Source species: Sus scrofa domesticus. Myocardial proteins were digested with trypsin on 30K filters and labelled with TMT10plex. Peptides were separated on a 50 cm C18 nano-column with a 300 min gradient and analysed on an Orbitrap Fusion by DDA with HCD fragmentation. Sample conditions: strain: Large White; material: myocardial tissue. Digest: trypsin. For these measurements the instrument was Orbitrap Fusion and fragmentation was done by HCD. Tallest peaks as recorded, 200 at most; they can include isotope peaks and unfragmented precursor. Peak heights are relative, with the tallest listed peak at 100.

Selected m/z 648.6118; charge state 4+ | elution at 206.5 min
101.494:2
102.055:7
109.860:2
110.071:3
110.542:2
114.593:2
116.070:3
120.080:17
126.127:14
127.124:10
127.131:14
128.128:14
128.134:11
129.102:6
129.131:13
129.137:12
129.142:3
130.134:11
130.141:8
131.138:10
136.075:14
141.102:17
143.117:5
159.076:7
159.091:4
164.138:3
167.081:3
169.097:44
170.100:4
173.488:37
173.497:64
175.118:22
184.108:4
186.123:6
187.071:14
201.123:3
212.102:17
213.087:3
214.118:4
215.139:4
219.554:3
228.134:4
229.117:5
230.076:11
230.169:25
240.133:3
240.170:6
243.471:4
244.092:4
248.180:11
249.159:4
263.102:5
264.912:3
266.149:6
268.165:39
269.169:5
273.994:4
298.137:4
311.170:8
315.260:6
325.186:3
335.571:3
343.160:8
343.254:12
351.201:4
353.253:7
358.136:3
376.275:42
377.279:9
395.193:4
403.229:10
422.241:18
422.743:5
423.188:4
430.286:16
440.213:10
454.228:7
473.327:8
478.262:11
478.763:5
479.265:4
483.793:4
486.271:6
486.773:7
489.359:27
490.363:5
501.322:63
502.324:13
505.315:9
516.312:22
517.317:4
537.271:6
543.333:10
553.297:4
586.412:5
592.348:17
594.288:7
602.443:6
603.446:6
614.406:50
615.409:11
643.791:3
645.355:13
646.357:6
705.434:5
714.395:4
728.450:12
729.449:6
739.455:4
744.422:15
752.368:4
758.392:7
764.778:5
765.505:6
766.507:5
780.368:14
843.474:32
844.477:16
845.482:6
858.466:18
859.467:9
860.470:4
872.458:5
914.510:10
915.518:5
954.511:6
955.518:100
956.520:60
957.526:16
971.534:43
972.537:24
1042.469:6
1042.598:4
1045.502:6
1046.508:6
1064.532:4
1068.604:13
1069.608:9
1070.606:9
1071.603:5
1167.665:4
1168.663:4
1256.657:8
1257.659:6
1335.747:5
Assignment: (tmt)-ISAINDAGVGEPAVIPNVEIVER, secure
Mods: a TMT 6/10/11-plex tag on the N-terminus
Monoisotopic mass: 2590.4169 Da
Precursor mass error: +0.5 ppm
Matched intensity: 68%
Cleavages seen: 19 of 22
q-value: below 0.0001
Neutral mass: 2590.418 Da
Ions assigned: 955.518 -> y8; 501.322 -> b3; 956.520 -> y8 isotope; 614.406 -> b4; 169.097 -> int PA; 971.534 -> b8; 268.165 -> int PAV; 843.474 -> b6; 230.169 -> cleaved tag; 972.537 -> b8 isotope; 516.312 -> y4; 175.118 -> y1; 858.466 -> y7; 141.102 -> int PA-28; 212.102 -> int PN; 844.477 -> b6 isotope; 430.286 -> b2; 957.526 -> y8 2nd isotope; 744.422 -> y6; 127.131 -> reporter ion; 126.127 -> reporter ion; 128.128 -> reporter ion; 187.071 -> int DA; 1068.604 -> y9; 129.131 -> reporter ion; 645.355 -> y5; 502.324 -> b3 isotope; 728.450 -> b5; 129.137 -> reporter ion; 343.254 -> b1; 128.134 -> reporter ion; 615.409 -> b4 isotope; 230.076 -> int ND; 130.134 -> reporter ion; 478.262 -> y8^2+; 127.124 -> reporter ion; 403.229 -> y3; 131.138 -> reporter ion; 440.213 -> int PNVE; 914.510 -> b7; 1070.606 -> b9; 859.467 -> y7 isotope; 1069.608 -> y9 isotope; 311.170 -> int PNV; 473.327 -> a3; 130.141 -> reporter ion; 1256.657 -> b11; 343.160 -> int IND; 159.076 -> int SA; 102.055 -> imm E; 186.123 -> int NV-28; 646.357 -> y5 isotope; 315.260 -> a1; 729.449 -> b5 isotope; 954.511 -> b8-17; 845.482 -> b6 2nd isotope; 1257.659 -> b11 isotope; 269.169 -> int PAV isotope; 478.763 -> y8^2+ isotope; 915.518 -> b7 isotope; 1071.603 -> b9 isotope; 229.117 -> int VE; 586.412 -> a4; 1168.663 -> y10 isotope; 860.470 -> y7 2nd isotope; 184.108 -> int PN-28; 553.297 -> int PNVEI; 479.265 -> y8^2+ 2nd isotope; 244.092 -> int DAG; 517.317 -> y4 isotope; 1167.665 -> y10; 228.134 -> int IN; 170.100 -> int PA isotope; 214.118 -> int NV; 298.137 -> int EPA; 358.136 -> int NDAG; 201.123 -> int VE-28; 325.186 -> int IPN; 129.142 -> reporter ion